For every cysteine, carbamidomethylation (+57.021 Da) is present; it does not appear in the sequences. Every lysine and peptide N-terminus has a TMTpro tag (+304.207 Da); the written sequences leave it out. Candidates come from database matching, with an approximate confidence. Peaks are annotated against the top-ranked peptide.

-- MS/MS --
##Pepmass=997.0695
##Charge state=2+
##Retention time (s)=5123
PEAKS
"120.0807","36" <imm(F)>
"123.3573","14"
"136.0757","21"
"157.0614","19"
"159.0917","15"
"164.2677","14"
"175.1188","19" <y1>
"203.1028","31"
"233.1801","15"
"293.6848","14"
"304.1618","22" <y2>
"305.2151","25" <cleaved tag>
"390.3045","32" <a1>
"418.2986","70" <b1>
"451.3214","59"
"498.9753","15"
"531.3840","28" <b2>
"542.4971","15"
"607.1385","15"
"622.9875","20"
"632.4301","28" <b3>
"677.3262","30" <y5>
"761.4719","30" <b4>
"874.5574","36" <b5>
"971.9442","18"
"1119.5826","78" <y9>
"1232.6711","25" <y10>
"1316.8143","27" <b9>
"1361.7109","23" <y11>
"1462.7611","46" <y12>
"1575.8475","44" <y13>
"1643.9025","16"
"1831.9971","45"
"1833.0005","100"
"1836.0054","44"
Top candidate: ILTELPFVVPFEER - 0.99
Modified residues: only the fixed ones | Explained intensity: 55% | Backbone bonds with an ion: 8 of 13 | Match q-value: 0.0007 | Observed mass: 1992.124 Da

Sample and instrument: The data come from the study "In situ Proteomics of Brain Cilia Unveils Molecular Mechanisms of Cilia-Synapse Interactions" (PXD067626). This sample is of Mus musculus origin. Digestion: trypsin. MS2 fragmentation method: HCD.